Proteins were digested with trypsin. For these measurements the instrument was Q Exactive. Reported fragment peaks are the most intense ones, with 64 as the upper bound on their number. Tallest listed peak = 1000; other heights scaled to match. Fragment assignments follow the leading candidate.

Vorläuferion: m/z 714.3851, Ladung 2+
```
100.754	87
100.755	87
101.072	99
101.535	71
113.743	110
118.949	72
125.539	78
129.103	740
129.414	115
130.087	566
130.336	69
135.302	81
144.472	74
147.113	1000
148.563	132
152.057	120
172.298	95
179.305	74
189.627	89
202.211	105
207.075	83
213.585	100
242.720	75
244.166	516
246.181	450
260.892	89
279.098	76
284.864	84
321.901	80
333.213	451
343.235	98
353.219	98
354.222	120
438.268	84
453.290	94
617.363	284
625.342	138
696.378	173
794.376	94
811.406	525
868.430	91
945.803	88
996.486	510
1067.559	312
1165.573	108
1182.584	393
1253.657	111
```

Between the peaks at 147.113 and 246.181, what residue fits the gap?
The gap comes to 99.068. The residue that fits is valine (V), residue mass 99.068.

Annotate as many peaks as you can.
| m/z | ion |
|---|---|
| 147.113 | y1+ |
| 246.181 | y2+ |
| 333.213 | y3+ |
| 617.363 | y6+ |
| 625.342 | b6+ |
| 696.378 | b7+ |
| 811.406 | b8+ |
| 868.430 | b9+ |
| 996.486 | b10+ |
| 1182.584 | b12+ |
| 129.103 | y1-H2O+ |
| 130.087 | y1-NH3+ |
| 1253.657 | y13-H2O+ |
| 794.376 | b8-NH3+ |
| 101.072 | imm. Q |

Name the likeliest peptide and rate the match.
RLGSPNADGQVSVK - 99%

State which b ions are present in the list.
b6, b7, b8, b9, b10 and b12.